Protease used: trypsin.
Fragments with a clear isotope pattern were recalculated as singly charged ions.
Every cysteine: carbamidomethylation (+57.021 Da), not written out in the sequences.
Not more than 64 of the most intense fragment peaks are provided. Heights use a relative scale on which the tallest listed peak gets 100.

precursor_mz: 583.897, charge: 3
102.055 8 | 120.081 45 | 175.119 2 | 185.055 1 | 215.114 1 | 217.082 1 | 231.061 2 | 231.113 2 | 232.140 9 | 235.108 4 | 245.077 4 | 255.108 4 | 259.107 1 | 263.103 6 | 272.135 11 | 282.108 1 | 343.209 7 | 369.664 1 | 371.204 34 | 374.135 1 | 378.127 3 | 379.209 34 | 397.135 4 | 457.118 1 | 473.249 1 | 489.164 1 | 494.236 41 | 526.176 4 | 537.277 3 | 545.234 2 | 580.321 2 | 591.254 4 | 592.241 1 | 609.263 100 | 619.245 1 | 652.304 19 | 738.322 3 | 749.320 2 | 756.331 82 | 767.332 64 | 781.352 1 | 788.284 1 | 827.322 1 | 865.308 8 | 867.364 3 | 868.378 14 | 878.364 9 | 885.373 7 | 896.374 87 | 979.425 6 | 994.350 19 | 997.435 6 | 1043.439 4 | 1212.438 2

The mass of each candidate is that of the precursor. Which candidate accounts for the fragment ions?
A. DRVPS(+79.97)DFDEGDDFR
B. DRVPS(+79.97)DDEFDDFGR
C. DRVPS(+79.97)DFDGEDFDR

It's B: DRVPS(+79.97)DDEFDDFGR. b and y ions that find a matching peak: 5 for A, 12 for B and 4 for C.

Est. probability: 0.99
Peaks accounted for:
102.055  imm(E)
120.081  imm(F)
175.119  y1
215.114  y2-NH3
217.082  int(DE-CO)
231.061  int(DD)
232.140  y2
235.108  int(FD-CO)
245.077  int(DE)
255.108  b2-NH3
263.103  int(FD)
272.135  b2
343.209  a3
369.664  y6-H2O^2
371.204  b3
378.127  int(FDD)
379.209  y3
489.164  b8-NH3^2
494.236  y4
537.277  b5-H3PO4
591.254  y5-H2O
592.241  y5-NH3
609.263  y5
652.304  b6-H3PO4
738.322  y6-H2O
756.331  y6
767.332  b7-H3PO4
788.284  b13^2
865.308  b7
867.364  y7-H2O
885.373  y7
896.374  b8-H3PO4
994.350  b8
1043.439  b9-H3PO4